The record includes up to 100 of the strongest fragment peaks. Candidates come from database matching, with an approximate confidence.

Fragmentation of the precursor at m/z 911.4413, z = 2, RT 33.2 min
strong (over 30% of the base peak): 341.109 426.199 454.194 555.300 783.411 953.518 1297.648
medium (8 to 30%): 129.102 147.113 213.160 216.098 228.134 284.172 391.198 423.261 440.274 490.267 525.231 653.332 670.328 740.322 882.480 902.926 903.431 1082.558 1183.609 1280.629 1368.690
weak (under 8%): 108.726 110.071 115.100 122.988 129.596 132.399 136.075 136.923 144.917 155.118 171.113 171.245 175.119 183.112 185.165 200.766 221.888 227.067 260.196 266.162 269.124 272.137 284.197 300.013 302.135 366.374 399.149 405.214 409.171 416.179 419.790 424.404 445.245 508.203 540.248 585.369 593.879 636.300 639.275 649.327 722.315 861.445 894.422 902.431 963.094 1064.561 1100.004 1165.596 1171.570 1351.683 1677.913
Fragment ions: 147.113 -> y1 +K, 284.172 -> y2 +H, 440.274 -> y3 +R, 555.300 -> y4 +D, 670.328 -> y5 +D, 783.411 -> y6 +L, 882.480 -> y7 +V, 953.518 -> y8 +A, 1082.558 -> y9 +E, 1183.609 -> y10 +T, 1297.648 -> y11 +N, 649.327 -> y11(2+), 1368.690 -> y12 +A, 227.067 -> b2 +[Gln->pyro-Glu]-QD, 341.109 -> b3 +N, 454.194 -> b4 +L, 525.231 -> b5 +A, 639.275 -> b6 +N, 740.322 -> b7 +T, 129.102 -> y1-H2O, 266.162 -> y2-H2O, 1165.596 -> y10-H2O, 1280.629 -> y11-NH3, 508.203 -> b5-NH3, 722.315 -> b7-H2O, 426.199 -> a4, 902.431 -> precursor-H2O(2+), 902.926 -> precursor-NH3(2+), 171.113 -> internal AV, 185.165 -> internal VL-CO, 213.160 -> internal VL, 216.098 -> internal NT, 228.134 -> internal NL, 272.137 -> internal DR, 284.197 -> internal AVL, 302.135 -> internal TEA, 416.179 -> internal ANTE, 110.071 -> immonium H, 903.431 -> precursor-NH3(2+)+i
Proposed sequence: [Gln->pyro-Glu]-QDNLANTEAVLDDRHK (prob. 99%)
Theoretical neutral mass: 1820.8653 Da; Bonds covered: 14 of 15; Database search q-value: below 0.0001

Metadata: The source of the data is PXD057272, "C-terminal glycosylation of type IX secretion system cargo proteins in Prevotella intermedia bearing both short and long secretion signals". Taxon: Prevotella intermedia ATCC 25611 = DSM 20706. Sample details: strain: ATCC 25611; medium: brain-heart infusion and tryptic soy broth with hemin, vitamin K and cysteine; time: 24 h growth. Proteins were proteolysed with trypsin. The mass spectrometer used for acquisition was Orbitrap Fusion Lumos.